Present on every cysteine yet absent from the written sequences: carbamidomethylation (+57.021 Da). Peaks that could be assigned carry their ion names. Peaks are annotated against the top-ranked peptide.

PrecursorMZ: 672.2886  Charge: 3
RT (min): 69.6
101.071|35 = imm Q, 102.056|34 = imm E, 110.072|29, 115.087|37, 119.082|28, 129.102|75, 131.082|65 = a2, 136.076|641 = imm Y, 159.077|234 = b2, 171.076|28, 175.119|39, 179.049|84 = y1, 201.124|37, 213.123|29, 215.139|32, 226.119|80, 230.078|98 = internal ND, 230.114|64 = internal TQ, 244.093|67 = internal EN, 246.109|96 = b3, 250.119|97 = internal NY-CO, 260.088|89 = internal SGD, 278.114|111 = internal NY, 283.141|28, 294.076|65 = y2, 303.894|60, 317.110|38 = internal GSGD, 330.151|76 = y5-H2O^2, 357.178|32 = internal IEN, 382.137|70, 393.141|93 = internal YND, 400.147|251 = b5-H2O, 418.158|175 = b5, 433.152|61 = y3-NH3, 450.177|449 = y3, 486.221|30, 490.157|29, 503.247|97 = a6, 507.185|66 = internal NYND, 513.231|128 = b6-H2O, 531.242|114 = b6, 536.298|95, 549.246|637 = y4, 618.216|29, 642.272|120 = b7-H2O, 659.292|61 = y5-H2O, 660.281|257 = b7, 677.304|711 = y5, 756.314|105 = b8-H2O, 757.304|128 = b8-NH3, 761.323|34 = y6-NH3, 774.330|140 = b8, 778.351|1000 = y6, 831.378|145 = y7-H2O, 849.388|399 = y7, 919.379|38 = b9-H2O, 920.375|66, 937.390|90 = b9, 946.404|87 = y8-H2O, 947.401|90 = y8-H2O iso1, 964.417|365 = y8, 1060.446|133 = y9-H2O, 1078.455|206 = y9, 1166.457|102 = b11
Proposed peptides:
- TGSGDIENYNDATQVRDC: firm, 99%
Mods: only the fixed ones
Theoretical neutral mass: 2013.8334 Da
Mass error: +5.2 ppm
Cleavages seen: 15 of 17
Neutral mass: 2013.844 Da
Residues whose order the peaks leave open: T1-G2, G4-D5

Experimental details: The sample is from Homo sapiens. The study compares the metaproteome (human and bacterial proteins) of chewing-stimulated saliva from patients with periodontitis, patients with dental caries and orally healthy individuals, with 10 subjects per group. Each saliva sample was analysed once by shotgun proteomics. The sample: material: stimulated saliva; extract: LysC and trypsin digest; method: nano-LC C18 reversed phase, Q Exactive HF, top12 DDA HCD. The method of fragmentation was HCD.